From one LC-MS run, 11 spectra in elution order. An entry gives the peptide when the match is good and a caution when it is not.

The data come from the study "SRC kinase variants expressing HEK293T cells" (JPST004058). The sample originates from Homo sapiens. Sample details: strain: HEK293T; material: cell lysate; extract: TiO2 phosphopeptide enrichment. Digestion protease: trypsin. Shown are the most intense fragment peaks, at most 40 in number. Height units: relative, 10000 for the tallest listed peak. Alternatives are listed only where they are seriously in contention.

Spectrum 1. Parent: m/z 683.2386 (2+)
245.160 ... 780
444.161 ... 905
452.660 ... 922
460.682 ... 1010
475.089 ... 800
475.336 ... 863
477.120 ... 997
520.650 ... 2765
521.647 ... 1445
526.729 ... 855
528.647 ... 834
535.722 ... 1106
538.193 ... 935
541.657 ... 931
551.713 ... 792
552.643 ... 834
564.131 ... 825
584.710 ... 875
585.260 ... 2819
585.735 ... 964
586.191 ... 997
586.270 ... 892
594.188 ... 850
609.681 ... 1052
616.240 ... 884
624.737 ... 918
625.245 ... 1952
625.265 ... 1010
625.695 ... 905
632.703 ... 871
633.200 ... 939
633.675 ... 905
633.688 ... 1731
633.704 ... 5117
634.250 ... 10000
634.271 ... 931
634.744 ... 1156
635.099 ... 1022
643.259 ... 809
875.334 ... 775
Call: RGSS[Phospho]S[Phospho]DEEGGPK
Confidence: 0.20
Alternative assignments: RGS[Phospho]SS[Phospho]DEEGGPK (prob. 0.20); RGS[Phospho]S[Phospho]SDEEGGPK (prob. 0.15)
Labelled peaks, assuming the first:
245.160 ... 780 unknown
444.161 ... 905 unknown
452.660 ... 922 unknown
460.682 ... 1010 unknown
475.089 ... 800 unknown
475.336 ... 863 unknown
477.120 ... 997 unknown
520.650 ... 2765 unknown
521.647 ... 1445 unknown
526.729 ... 855 unknown
528.647 ... 834 unknown
535.722 ... 1106 unknown
538.193 ... 935 unknown
541.657 ... 931 unknown
551.713 ... 792 unknown
552.643 ... 834 unknown
564.131 ... 825 unknown
584.710 ... 875 unknown
585.260 ... 2819 unknown
585.735 ... 964 unknown
586.191 ... 997 unknown
586.270 ... 892 unknown
594.188 ... 850 unknown
609.681 ... 1052 unknown
616.240 ... 884 unknown
624.737 ... 918 unknown
625.245 ... 1952 unknown
625.265 ... 1010 unknown
625.695 ... 905 unknown
632.703 ... 871 unknown
633.200 ... 939 unknown
633.675 ... 905 unknown
633.688 ... 1731 unknown
633.704 ... 5117 unknown
634.250 ... 10000 precursor-H3PO4²⁺
634.271 ... 931 unknown
634.744 ... 1156 unknown
635.099 ... 1022 unknown
643.259 ... 809 unknown
875.334 ... 775 unknown

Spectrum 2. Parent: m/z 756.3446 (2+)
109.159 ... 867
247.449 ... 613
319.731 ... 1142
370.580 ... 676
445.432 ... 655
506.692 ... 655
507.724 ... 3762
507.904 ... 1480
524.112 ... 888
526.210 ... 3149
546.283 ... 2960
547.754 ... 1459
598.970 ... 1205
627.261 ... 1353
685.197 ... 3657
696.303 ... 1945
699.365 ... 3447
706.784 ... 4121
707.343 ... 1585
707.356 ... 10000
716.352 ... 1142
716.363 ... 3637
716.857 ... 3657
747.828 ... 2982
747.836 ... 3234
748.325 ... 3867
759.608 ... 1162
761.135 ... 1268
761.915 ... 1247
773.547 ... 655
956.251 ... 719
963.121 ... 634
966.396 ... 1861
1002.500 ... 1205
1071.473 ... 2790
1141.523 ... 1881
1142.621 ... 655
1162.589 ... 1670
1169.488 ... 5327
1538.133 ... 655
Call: VRSS[Phospho]PSGNTQSSPK
Confidence: 0.45
Alternative assignments: VRS[Phospho]SPSGNTQSSPK (prob. 0.15)
Labelled peaks, assuming the first:
109.159 ... 867 unknown
247.449 ... 613 unknown
319.731 ... 1142 unknown
370.580 ... 676 unknown
445.432 ... 655 unknown
506.692 ... 655 unknown
507.724 ... 3762 unknown
507.904 ... 1480 unknown
524.112 ... 888 unknown
526.210 ... 3149 unknown
546.283 ... 2960 y5
547.754 ... 1459 unknown
598.970 ... 1205 unknown
627.261 ... 1353 unknown
685.197 ... 3657 unknown
696.303 ... 1945 unknown
699.365 ... 3447 unknown
706.784 ... 4121 unknown
707.343 ... 1585 unknown
707.356 ... 10000 precursor-H3PO4²⁺
716.352 ... 1142 unknown
716.363 ... 3637 unknown
716.857 ... 3657 unknown
747.828 ... 2982 unknown
747.836 ... 3234 precursor-NH3²⁺
748.325 ... 3867 unknown
759.608 ... 1162 unknown
761.135 ... 1268 unknown
761.915 ... 1247 unknown
773.547 ... 655 unknown
956.251 ... 719 unknown
963.121 ... 634 unknown
966.396 ... 1861 b9
1002.500 ... 1205 y10
1071.473 ... 2790 unknown
1141.523 ... 1881 unknown
1142.621 ... 655 unknown
1162.589 ... 1670 unknown
1169.488 ... 5327 y11
1538.133 ... 655 unknown

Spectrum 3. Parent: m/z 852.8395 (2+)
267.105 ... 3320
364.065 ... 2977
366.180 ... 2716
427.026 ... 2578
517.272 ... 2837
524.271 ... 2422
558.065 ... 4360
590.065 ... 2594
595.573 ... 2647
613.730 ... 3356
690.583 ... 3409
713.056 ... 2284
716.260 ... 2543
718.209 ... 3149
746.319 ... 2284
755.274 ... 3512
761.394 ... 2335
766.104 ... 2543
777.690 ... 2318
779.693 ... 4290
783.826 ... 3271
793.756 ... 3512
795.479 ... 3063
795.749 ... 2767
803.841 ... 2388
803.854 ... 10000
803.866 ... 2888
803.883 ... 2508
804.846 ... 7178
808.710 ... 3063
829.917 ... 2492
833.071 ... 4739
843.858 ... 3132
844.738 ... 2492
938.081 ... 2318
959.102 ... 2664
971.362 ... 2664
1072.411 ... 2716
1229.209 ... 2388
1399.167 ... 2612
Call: HEVS[Phospho]ASTQST[Phospho]PASSR
Confidence: 0.15
Alternative assignments: HEVS[Phospho]ASTQS[Phospho]TPASSR (prob. 0.10); HEVSAS[Phospho]TQST[Phospho]PASSR (prob. 0.05); HEVS[Phospho]AS[Phospho]TQSTPASSR (prob. 0.05)
Labelled peaks, assuming the first:
267.105 ... 3320 b2
364.065 ... 2977 unknown
366.180 ... 2716 b3
427.026 ... 2578 unknown
517.272 ... 2837 y5
524.271 ... 2422 unknown
558.065 ... 4360 unknown
590.065 ... 2594 unknown
595.573 ... 2647 unknown
613.730 ... 3356 unknown
690.583 ... 3409 unknown
713.056 ... 2284 unknown
716.260 ... 2543 unknown
718.209 ... 3149 unknown
746.319 ... 2284 unknown
755.274 ... 3512 unknown
761.394 ... 2335 unknown
766.104 ... 2543 unknown
777.690 ... 2318 unknown
779.693 ... 4290 unknown
783.826 ... 3271 unknown
793.756 ... 3512 unknown
795.479 ... 3063 unknown
795.749 ... 2767 unknown
803.841 ... 2388 precursor-H3PO4²⁺
803.854 ... 10000 unknown
803.866 ... 2888 unknown
803.883 ... 2508 unknown
804.846 ... 7178 unknown
808.710 ... 3063 unknown
829.917 ... 2492 unknown
833.071 ... 4739 unknown
843.858 ... 3132 unknown
844.738 ... 2492 unknown
938.081 ... 2318 unknown
959.102 ... 2664 unknown
971.362 ... 2664 unknown
1072.411 ... 2716 unknown
1229.209 ... 2388 unknown
1399.167 ... 2612 unknown

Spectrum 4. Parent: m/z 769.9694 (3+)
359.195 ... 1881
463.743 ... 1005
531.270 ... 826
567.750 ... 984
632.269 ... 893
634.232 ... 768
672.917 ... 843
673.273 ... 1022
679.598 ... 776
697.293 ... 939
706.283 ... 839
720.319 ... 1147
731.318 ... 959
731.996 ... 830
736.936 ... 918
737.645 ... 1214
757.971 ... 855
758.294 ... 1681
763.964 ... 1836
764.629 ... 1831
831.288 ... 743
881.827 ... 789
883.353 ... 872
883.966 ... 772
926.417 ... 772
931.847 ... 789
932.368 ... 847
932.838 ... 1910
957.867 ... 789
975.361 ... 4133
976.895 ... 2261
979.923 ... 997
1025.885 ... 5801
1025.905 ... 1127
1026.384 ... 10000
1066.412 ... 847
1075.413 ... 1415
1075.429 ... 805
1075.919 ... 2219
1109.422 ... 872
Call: TGVTSTS[Phospho]DSEEEGDDQEGEKK
Confidence: 0.45
Alternative assignments: TGVTSTSDS[Phospho]EEEGDDQEGEKK (prob. 0.30); TGVTST[Phospho]SDSEEEGDDQEGEKK (prob. 0.15)
Labelled peaks, assuming the first:
359.195 ... 1881 b4
463.743 ... 1005 unknown
531.270 ... 826 unknown
567.750 ... 984 y10²⁺
632.269 ... 893 y11²⁺
634.232 ... 768 unknown
672.917 ... 843 unknown
673.273 ... 1022 unknown
679.598 ... 776 unknown
697.293 ... 939 unknown
706.283 ... 839 unknown
720.319 ... 1147 unknown
731.318 ... 959 b8-H3PO4
731.996 ... 830 unknown
736.936 ... 918 unknown
737.645 ... 1214 unknown
757.971 ... 855 unknown
758.294 ... 1681 unknown
763.964 ... 1836 precursor-H2O³⁺
764.629 ... 1831 unknown
831.288 ... 743 unknown
881.827 ... 789 unknown
883.353 ... 872 unknown
883.966 ... 772 unknown
926.417 ... 772 unknown
931.847 ... 789 y16²⁺
932.368 ... 847 unknown
932.838 ... 1910 unknown
957.867 ... 789 unknown
975.361 ... 4133 y17²⁺
976.895 ... 2261 y18-H3PO4²⁺
979.923 ... 997 unknown
1025.885 ... 5801 y18²⁺
1025.905 ... 1127 unknown
1026.384 ... 10000 y18²⁺ isotope
1066.412 ... 847 y19-H2O²⁺
1075.413 ... 1415 y19²⁺
1075.429 ... 805 unknown
1075.919 ... 2219 y19²⁺ isotope
1109.422 ... 872 unknown

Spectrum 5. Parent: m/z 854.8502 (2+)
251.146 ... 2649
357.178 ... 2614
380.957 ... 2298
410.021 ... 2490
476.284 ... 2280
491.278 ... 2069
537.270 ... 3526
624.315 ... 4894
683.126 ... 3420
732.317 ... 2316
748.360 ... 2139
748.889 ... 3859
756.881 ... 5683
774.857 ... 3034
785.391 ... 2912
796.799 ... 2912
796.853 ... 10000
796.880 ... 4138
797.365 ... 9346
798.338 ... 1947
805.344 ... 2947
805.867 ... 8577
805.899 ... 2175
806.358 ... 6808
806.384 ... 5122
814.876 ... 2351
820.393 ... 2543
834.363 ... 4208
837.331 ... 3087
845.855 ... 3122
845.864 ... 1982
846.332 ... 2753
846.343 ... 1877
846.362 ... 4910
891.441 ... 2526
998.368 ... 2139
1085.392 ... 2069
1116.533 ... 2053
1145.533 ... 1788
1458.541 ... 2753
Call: LHQSASSSTS[Phospho]S[Phospho]LSTR
Confidence: 0.25
Alternative assignments: LHQSASSS[Phospho]TSS[Phospho]LSTR (prob. 0.15); LHQSASSST[Phospho]SS[Phospho]LSTR (prob. 0.10); LHQSASS[Phospho]STSS[Phospho]LSTR (prob. 0.05)
Labelled peaks, assuming the first:
251.146 ... 2649 b2
357.178 ... 2614 unknown
380.957 ... 2298 unknown
410.021 ... 2490 unknown
476.284 ... 2280 y4
491.278 ... 2069 unknown
537.270 ... 3526 b5
624.315 ... 4894 b6
683.126 ... 3420 unknown
732.317 ... 2316 unknown
748.360 ... 2139 unknown
748.889 ... 3859 unknown
756.881 ... 5683 unknown
774.857 ... 3034 unknown
785.391 ... 2912 unknown
796.799 ... 2912 unknown
796.853 ... 10000 unknown
796.880 ... 4138 unknown
797.365 ... 9346 unknown
798.338 ... 1947 unknown
805.344 ... 2947 unknown
805.867 ... 8577 precursor-H3PO4²⁺
805.899 ... 2175 unknown
806.358 ... 6808 unknown
806.384 ... 5122 unknown
814.876 ... 2351 unknown
820.393 ... 2543 unknown
834.363 ... 4208 unknown
837.331 ... 3087 unknown
845.855 ... 3122 precursor-H2O²⁺
845.864 ... 1982 unknown
846.332 ... 2753 precursor-NH3²⁺
846.343 ... 1877 unknown
846.362 ... 4910 unknown
891.441 ... 2526 unknown
998.368 ... 2139 y8
1085.392 ... 2069 y9
1116.533 ... 2053 unknown
1145.533 ... 1788 unknown
1458.541 ... 2753 y13

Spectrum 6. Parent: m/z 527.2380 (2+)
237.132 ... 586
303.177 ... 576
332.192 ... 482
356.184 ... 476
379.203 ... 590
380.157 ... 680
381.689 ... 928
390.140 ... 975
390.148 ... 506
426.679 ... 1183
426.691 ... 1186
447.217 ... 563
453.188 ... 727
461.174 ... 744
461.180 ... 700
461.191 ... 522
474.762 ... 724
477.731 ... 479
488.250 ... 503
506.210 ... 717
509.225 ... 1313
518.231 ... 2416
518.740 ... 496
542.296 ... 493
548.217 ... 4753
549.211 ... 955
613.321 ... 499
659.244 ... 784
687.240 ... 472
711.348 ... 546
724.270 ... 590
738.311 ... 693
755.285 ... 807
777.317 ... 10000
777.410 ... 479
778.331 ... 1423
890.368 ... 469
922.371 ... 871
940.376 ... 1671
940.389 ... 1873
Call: LYTQSAY[Phospho]K
Confidence: 0.99
Labelled peaks:
237.132 ... 586 unknown
303.177 ... 576 unknown
332.192 ... 482 unknown
356.184 ... 476 unknown
379.203 ... 590 unknown
380.157 ... 680 y6-H2O²⁺
381.689 ... 928 unknown
390.140 ... 975 y2
390.148 ... 506 unknown
426.679 ... 1183 unknown
426.691 ... 1186 unknown
447.217 ... 563 unknown
453.188 ... 727 unknown
461.174 ... 744 unknown
461.180 ... 700 y3
461.191 ... 522 unknown
474.762 ... 724 unknown
477.731 ... 479 unknown
488.250 ... 503 b4-H2O
506.210 ... 717 unknown
509.225 ... 1313 unknown
518.231 ... 2416 precursor-H2O²⁺
518.740 ... 496 unknown
542.296 ... 493 unknown
548.217 ... 4753 y4
549.211 ... 955 unknown
613.321 ... 499 unknown
659.244 ... 784 y5-NH3
687.240 ... 472 unknown
711.348 ... 546 unknown
724.270 ... 590 unknown
738.311 ... 693 unknown
755.285 ... 807 unknown
777.317 ... 10000 y6
777.410 ... 479 unknown
778.331 ... 1423 unknown
890.368 ... 469 unknown
922.371 ... 871 y7-H2O
940.376 ... 1671 y7
940.389 ... 1873 unknown

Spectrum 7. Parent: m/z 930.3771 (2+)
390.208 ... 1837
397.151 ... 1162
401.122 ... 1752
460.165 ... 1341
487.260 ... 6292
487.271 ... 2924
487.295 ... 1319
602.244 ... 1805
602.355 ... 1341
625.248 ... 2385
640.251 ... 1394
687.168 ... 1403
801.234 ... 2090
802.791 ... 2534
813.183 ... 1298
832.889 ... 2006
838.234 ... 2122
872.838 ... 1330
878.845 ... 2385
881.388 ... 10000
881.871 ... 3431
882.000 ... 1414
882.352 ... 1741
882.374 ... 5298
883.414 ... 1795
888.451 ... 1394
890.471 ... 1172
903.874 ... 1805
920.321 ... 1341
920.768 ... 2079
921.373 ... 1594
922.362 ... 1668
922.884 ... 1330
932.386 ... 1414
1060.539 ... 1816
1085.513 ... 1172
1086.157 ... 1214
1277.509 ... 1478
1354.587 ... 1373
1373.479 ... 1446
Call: GGGSC[Carbamidomethyl]SGS[Phospho]AGGGGSGSLPSQR
Confidence: 0.50
Alternative assignments: GGGSC[Carbamidomethyl]SGSAGGGGSGS[Phospho]LPSQR (prob. 0.15); GGGSC[Carbamidomethyl]SGSAGGGGS[Phospho]GSLPSQR (prob. 0.15); GGGSC[Carbamidomethyl]S[Phospho]GSAGGGGSGSLPSQR (prob. 0.05)
Labelled peaks, assuming the first:
390.208 ... 1837 y3
397.151 ... 1162 unknown
401.122 ... 1752 b5-H2O
460.165 ... 1341 unknown
487.260 ... 6292 y4
487.271 ... 2924 unknown
487.295 ... 1319 unknown
602.244 ... 1805 unknown
602.355 ... 1341 unknown
625.248 ... 2385 unknown
640.251 ... 1394 unknown
687.168 ... 1403 unknown
801.234 ... 2090 b9
802.791 ... 2534 unknown
813.183 ... 1298 unknown
832.889 ... 2006 unknown
838.234 ... 2122 unknown
872.838 ... 1330 unknown
878.845 ... 2385 unknown
881.388 ... 10000 precursor-H3PO4²⁺
881.871 ... 3431 unknown
882.000 ... 1414 unknown
882.352 ... 1741 unknown
882.374 ... 5298 unknown
883.414 ... 1795 unknown
888.451 ... 1394 y9
890.471 ... 1172 unknown
903.874 ... 1805 unknown
920.321 ... 1341 unknown
920.768 ... 2079 unknown
921.373 ... 1594 precursor-H2O²⁺
922.362 ... 1668 unknown
922.884 ... 1330 unknown
932.386 ... 1414 unknown
1060.539 ... 1816 unknown
1085.513 ... 1172 unknown
1086.157 ... 1214 unknown
1277.509 ... 1478 unknown
1354.587 ... 1373 y15
1373.479 ... 1446 b17

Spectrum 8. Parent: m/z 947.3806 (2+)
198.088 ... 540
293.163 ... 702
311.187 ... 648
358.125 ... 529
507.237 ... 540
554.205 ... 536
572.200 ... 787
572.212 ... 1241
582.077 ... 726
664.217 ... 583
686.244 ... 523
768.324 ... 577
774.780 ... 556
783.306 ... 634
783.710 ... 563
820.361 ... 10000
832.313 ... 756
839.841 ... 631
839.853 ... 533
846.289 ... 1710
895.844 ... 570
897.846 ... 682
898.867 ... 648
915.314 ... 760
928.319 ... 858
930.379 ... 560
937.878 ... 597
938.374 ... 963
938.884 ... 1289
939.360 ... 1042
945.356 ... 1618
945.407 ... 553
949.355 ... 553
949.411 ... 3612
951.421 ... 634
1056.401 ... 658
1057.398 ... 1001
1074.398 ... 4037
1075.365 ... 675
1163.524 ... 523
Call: NTIY[Phospho]C[Carbamidomethyl]NVEPSESNMR
Confidence: 0.99
Labelled peaks:
198.088 ... 540 b2-H2O
293.163 ... 702 unknown
311.187 ... 648 unknown
358.125 ... 529 unknown
507.237 ... 540 y4
554.205 ... 536 b4-H2O
572.200 ... 787 unknown
572.212 ... 1241 b4
582.077 ... 726 unknown
664.217 ... 583 unknown
686.244 ... 523 unknown
768.324 ... 577 unknown
774.780 ... 556 y12-NH3²⁺
783.306 ... 634 y12²⁺
783.710 ... 563 unknown
820.361 ... 10000 y7
832.313 ... 756 unknown
839.841 ... 631 y13²⁺
839.853 ... 533 unknown
846.289 ... 1710 b6
895.844 ... 570 unknown
897.846 ... 682 unknown
898.867 ... 648 unknown
915.314 ... 760 unknown
928.319 ... 858 b7-NH3
930.379 ... 560 unknown
937.878 ... 597 unknown
938.374 ... 963 precursor-H2O²⁺
938.884 ... 1289 precursor-NH3²⁺
939.360 ... 1042 unknown
945.356 ... 1618 b7
945.407 ... 553 unknown
949.355 ... 553 unknown
949.411 ... 3612 y8
951.421 ... 634 unknown
1056.401 ... 658 b8-H2O
1057.398 ... 1001 unknown
1074.398 ... 4037 b8
1075.365 ... 675 unknown
1163.524 ... 523 unknown

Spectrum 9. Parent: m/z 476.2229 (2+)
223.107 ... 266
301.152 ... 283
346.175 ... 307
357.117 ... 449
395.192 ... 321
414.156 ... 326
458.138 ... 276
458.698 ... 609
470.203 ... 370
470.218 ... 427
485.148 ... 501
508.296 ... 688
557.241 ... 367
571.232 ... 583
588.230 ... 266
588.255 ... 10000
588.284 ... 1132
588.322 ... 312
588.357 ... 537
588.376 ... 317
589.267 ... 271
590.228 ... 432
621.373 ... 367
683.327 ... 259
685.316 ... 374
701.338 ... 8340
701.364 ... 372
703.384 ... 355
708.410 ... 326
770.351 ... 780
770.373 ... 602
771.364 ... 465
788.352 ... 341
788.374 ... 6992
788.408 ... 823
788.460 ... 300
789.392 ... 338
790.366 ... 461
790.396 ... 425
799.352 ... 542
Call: YSIIY[Phospho]GR
Confidence: 0.95
Labelled peaks:
223.107 ... 266 a2
301.152 ... 283 unknown
346.175 ... 307 b3-H2O
357.117 ... 449 unknown
395.192 ... 321 unknown
414.156 ... 326 unknown
458.138 ... 276 y3-NH3
458.698 ... 609 unknown
470.203 ... 370 int(IIY[Phospho])
470.218 ... 427 unknown
485.148 ... 501 unknown
508.296 ... 688 unknown
557.241 ... 367 int(SIIY[Phospho])
571.232 ... 583 y4-NH3
588.230 ... 266 unknown
588.255 ... 10000 y4
588.284 ... 1132 unknown
588.322 ... 312 unknown
588.357 ... 537 unknown
588.376 ... 317 unknown
589.267 ... 271 unknown
590.228 ... 432 unknown
621.373 ... 367 unknown
683.327 ... 259 unknown
685.316 ... 374 unknown
701.338 ... 8340 y5
701.364 ... 372 unknown
703.384 ... 355 unknown
708.410 ... 326 unknown
770.351 ... 780 y6-H2O
770.373 ... 602 unknown
771.364 ... 465 unknown
788.352 ... 341 unknown
788.374 ... 6992 y6
788.408 ... 823 unknown
788.460 ... 300 unknown
789.392 ... 338 unknown
790.366 ... 461 unknown
790.396 ... 425 unknown
799.352 ... 542 unknown

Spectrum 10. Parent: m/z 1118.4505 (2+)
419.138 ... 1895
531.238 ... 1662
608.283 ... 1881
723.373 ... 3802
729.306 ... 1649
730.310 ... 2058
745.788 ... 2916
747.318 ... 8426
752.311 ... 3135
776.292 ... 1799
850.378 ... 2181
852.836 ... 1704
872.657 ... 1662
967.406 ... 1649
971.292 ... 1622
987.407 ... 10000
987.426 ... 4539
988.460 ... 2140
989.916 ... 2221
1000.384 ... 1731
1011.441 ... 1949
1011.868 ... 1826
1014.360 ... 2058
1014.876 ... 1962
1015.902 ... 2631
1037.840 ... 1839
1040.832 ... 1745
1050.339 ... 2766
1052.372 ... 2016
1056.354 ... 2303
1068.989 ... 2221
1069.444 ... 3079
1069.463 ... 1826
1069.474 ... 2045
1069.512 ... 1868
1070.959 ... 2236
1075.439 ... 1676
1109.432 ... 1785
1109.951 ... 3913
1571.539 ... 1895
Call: SESDLSQPES[Phospho]DEEGYALSGR
Confidence: 0.55
Labelled peaks:
419.138 ... 1895 b4
531.238 ... 1662 unknown
608.283 ... 1881 unknown
723.373 ... 3802 y7
729.306 ... 1649 b7-H2O
730.310 ... 2058 unknown
745.788 ... 2916 unknown
747.318 ... 8426 b7
752.311 ... 3135 unknown
776.292 ... 1799 unknown
850.378 ... 2181 unknown
852.836 ... 1704 y15²⁺
872.657 ... 1662 unknown
967.406 ... 1649 unknown
971.292 ... 1622 unknown
987.407 ... 10000 unknown
987.426 ... 4539 unknown
988.460 ... 2140 unknown
989.916 ... 2221 unknown
1000.384 ... 1731 unknown
1011.441 ... 1949 unknown
1011.868 ... 1826 unknown
1014.360 ... 2058 unknown
1014.876 ... 1962 unknown
1015.902 ... 2631 unknown
1037.840 ... 1839 unknown
1040.832 ... 1745 unknown
1050.339 ... 2766 unknown
1052.372 ... 2016 unknown
1056.354 ... 2303 unknown
1068.989 ... 2221 unknown
1069.444 ... 3079 unknown
1069.463 ... 1826 precursor-H3PO4²⁺
1069.474 ... 2045 unknown
1069.512 ... 1868 unknown
1070.959 ... 2236 unknown
1075.439 ... 1676 unknown
1109.432 ... 1785 precursor-H2O²⁺
1109.951 ... 3913 precursor-NH3²⁺
1571.539 ... 1895 unknown

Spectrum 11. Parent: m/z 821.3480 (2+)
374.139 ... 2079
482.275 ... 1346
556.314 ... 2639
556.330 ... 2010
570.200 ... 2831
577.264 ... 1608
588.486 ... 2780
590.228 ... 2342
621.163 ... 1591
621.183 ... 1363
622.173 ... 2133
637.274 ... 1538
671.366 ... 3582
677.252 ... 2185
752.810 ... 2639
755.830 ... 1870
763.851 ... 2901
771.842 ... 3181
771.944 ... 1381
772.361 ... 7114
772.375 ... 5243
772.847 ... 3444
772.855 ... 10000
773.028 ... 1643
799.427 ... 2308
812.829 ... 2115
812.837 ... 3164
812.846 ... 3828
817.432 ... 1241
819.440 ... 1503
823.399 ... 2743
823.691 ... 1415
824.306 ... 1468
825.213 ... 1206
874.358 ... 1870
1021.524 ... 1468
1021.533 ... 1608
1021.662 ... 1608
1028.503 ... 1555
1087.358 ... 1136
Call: HNS[Phospho]SDGFFNNGPLR
Confidence: 0.60
Alternative assignments: HNSS[Phospho]DGFFNNGPLR (prob. 0.30)
Labelled peaks, assuming the first:
374.139 ... 2079 unknown
482.275 ... 1346 unknown
556.314 ... 2639 y5
556.330 ... 2010 unknown
570.200 ... 2831 unknown
577.264 ... 1608 unknown
588.486 ... 2780 unknown
590.228 ... 2342 unknown
621.163 ... 1591 b5
621.183 ... 1363 unknown
622.173 ... 2133 unknown
637.274 ... 1538 unknown
671.366 ... 3582 unknown
677.252 ... 2185 unknown
752.810 ... 2639 y13²⁺
755.830 ... 1870 unknown
763.851 ... 2901 unknown
771.842 ... 3181 unknown
771.944 ... 1381 unknown
772.361 ... 7114 precursor-H3PO4²⁺
772.375 ... 5243 unknown
772.847 ... 3444 unknown
772.855 ... 10000 unknown
773.028 ... 1643 unknown
799.427 ... 2308 unknown
812.829 ... 2115 precursor-NH3²⁺
812.837 ... 3164 unknown
812.846 ... 3828 unknown
817.432 ... 1241 y7
819.440 ... 1503 unknown
823.399 ... 2743 unknown
823.691 ... 1415 unknown
824.306 ... 1468 unknown
825.213 ... 1206 unknown
874.358 ... 1870 b8-H3PO4
1021.524 ... 1468 y9
1021.533 ... 1608 unknown
1021.662 ... 1608 unknown
1028.503 ... 1555 unknown
1087.358 ... 1136 unknown